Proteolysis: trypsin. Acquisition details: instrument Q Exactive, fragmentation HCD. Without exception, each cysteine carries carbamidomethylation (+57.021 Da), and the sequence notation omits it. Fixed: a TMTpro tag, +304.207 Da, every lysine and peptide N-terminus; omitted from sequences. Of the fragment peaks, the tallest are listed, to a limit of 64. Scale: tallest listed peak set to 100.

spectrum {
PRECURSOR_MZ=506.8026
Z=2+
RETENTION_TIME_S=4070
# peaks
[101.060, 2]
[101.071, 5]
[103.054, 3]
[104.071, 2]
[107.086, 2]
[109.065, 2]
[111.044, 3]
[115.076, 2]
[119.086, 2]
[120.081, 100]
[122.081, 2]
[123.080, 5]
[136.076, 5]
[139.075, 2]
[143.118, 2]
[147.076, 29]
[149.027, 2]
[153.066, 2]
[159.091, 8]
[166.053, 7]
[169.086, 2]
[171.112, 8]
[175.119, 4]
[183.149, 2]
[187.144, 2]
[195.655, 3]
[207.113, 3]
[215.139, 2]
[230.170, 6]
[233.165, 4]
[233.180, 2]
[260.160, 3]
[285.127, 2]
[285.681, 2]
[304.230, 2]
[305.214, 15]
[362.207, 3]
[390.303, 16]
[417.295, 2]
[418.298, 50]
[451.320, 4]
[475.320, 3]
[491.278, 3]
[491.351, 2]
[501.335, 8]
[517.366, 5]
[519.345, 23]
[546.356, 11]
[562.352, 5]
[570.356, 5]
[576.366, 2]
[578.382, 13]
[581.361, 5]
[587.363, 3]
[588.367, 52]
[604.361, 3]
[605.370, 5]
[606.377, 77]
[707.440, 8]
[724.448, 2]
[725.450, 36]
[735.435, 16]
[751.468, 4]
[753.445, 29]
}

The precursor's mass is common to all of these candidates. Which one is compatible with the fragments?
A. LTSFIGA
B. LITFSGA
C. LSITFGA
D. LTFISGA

Option: A; peptide: LTSFIGA. b and y ions that find a matching peak: 6 for A, 2 for B, 2 for C and 3 for D.

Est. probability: 90%
Identified fragments:
147.08,y2
260.16,y3
418.30,b1
519.35,b2
606.38,b3
753.45,b4
501.34,b2-H2O
588.37,b3-H2O
735.44,b4-H2O
390.30,a1
491.35,a2
578.38,a3
725.45,a4
143.12,internal IG-CO
171.11,internal IG
120.08,imm F
305.21,tag ion